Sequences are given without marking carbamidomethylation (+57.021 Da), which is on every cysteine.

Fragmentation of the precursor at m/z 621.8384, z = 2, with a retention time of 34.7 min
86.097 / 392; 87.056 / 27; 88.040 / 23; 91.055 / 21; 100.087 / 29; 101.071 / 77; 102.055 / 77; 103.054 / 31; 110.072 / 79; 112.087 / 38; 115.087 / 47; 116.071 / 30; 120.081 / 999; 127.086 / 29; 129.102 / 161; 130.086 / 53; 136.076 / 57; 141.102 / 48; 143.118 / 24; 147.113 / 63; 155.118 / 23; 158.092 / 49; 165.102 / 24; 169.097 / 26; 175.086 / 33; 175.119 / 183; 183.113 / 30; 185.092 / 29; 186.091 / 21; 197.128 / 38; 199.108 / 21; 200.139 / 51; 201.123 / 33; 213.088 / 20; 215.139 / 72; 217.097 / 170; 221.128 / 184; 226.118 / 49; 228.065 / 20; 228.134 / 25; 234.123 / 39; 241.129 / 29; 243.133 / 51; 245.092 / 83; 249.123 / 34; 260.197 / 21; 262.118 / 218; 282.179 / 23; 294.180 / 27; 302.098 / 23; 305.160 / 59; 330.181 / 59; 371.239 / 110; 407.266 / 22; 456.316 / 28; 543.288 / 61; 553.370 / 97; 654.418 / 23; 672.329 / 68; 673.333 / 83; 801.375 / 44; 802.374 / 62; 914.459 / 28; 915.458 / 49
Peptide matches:
- TFDPQTPPVLK, probability 0.98
Calculated mass: 1241.6656 Da
Precursor mass error: -2.7 ppm
Explained intensity: 46%
Bonds covered: 6 of 10
Measured neutral mass: 1241.662 Da
Order taken from the database: T1-F2, D3-Q5, P8-V9
Peak annotations: imm(L/I) (86.097); imm(D) (88.040); imm(Q) (101.071); imm(F) (120.081); y1-H2O (129.102); y1-NH3 (130.086); y1 (147.113); a2 (221.128); b2 (249.123); y2 (260.197); int(PPV) (294.180); int(PPVL) (407.266); y4 (456.316); y5 (553.370); y6 (654.418)

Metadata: The digest was prepared with trypsin. Precursors were fragmented using HCD.